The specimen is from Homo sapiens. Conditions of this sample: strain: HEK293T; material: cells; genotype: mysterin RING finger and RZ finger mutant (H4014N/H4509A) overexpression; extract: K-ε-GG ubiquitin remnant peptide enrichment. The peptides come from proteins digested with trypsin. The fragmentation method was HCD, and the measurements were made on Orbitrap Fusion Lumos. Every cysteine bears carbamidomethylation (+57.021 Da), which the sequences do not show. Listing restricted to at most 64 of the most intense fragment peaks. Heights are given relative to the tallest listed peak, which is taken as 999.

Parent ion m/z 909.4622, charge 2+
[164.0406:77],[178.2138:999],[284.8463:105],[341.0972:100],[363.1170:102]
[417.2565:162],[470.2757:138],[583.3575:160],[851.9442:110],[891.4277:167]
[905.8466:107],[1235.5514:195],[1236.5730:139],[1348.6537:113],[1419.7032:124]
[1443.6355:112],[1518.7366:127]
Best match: K(gg)GVAINMVTEEDK(gg)R
ID confidence: uncertain
Precursor neutral mass: 1816.910 Da
Peaks accounted for: y9 at 1235.5514, y6 at 891.4277, y2 at 417.2565, b5 at 583.3575, b4 at 470.2757, y12 at 1518.7366, y11 at 1419.7032, y10 at 1348.6537